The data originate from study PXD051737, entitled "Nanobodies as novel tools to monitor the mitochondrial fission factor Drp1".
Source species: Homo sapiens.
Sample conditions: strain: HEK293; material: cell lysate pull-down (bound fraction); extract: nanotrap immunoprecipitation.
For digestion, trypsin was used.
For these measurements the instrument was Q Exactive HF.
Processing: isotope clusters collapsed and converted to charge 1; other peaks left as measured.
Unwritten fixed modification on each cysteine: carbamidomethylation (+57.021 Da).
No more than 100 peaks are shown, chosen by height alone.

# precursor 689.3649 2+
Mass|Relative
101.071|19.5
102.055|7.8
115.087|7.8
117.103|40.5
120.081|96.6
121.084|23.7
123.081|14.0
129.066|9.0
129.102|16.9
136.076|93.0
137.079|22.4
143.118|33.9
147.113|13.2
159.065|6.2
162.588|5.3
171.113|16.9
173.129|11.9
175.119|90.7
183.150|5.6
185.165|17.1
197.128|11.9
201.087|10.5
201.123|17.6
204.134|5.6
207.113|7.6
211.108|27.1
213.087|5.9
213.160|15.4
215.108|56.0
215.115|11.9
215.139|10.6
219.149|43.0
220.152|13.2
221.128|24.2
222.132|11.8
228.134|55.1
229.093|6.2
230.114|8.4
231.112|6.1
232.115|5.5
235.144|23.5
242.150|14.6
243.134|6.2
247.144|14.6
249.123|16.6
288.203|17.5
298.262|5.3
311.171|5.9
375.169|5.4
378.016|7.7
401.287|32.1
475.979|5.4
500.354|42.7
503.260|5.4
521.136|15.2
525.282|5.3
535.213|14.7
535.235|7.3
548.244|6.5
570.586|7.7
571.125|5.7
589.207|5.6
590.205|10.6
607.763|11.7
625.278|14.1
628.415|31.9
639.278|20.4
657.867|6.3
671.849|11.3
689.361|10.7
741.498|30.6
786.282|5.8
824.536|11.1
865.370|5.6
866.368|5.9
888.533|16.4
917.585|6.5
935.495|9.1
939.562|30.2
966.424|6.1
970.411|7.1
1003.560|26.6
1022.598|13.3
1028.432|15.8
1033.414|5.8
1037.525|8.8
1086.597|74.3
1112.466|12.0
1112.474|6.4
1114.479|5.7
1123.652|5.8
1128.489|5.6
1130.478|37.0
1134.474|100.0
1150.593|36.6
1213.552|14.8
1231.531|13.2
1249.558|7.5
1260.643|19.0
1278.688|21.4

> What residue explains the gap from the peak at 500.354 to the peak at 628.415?
A gap of 128.061 fits glutamine (Q), residue mass 128.059.

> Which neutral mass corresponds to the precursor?
Multiplying (m/z − 1.00728) by 2 gives a neutral mass of 1376.715 Da.

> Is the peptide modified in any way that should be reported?
Yes - oxidation on M3 and oxidation on M5.

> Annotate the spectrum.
{"101.071": "Q immonium", "175.119": "y1", "211.108": "b2-NH3", "228.134": "b2", "288.203": "y2", "311.171": "b3-CH4SO", "375.169": "b3", "401.287": "y3", "500.354": "y4", "628.415": "y5", "689.361": "precursor++", "741.498": "y6", "824.536": "y7-CH4SO", "888.533": "y7", "939.562": "y8-CH4SO", "1003.560": "y8", "1086.597": "y9-CH4SO", "1150.593": "y9", "1260.643": "y10-H2O"}

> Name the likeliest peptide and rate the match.
VQM(+15.99)DM(+15.99)LQVLLR 99%

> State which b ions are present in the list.
b2 and b3.

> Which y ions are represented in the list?
y1, y2, y3, y4, y5, y6, y7, y8 and y9.

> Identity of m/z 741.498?
m/z 741.498 corresponds to y6, i.e. the last 6 residues (LQVLLR), charge 1+.